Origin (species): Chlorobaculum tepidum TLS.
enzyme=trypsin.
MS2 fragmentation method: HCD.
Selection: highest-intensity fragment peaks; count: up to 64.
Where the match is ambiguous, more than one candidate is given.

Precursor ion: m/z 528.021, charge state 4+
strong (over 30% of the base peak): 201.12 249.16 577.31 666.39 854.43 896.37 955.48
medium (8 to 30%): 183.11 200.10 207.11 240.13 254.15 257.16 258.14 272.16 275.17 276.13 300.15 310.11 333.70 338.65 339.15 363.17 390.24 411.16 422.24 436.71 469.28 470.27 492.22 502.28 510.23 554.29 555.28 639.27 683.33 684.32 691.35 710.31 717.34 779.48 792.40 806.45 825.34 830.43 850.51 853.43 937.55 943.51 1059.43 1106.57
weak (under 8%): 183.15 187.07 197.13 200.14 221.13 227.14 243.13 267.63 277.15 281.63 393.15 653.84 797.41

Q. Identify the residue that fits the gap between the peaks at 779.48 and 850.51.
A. The observed gap, 71.03, agrees with the residue mass of alanine (A), 71.04.

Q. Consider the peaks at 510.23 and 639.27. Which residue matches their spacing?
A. gap=129.04; residue=glutamate (E); residue mass=129.04

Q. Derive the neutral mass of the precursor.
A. Neutral mass: 2108.055 Da; formula: (m/z − 1.00728) × 4.

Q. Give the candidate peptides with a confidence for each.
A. DGHTVEADAYISALPVHSVK
ID confidence: 0.99
Lower-ranked matches: none close

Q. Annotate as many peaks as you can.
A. y6+ (666.39), b9+ (896.37), b8+ (825.34), y6++ (333.70), y9+ (937.55), b6+ (639.27), internal-ISA-H2O (254.15), y4+ (470.27), internal-ISA (272.16), b5-H2O+ (492.22), b5+ (510.23), y7+ (779.48), b10+ (1059.43), y8+ (850.51), internal-VEA (300.15), y7++ (390.24), y9++ (469.28), b4+ (411.16), b3+ (310.11), b7+ (710.31), b4-H2O+ (393.15)

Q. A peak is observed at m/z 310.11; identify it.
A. That's b3+ at m/z 310.11, in other words the first 3 residues (DGH), charge 1+.

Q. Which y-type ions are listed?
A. y4, y6, y7, y8 and y9.

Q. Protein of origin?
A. Zeta-carotene desaturase (CT1414, Q8KCK1), residues 252 to 271.

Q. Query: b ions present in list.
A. b3, b4, b5, b6, b7, b8, b9 and b10.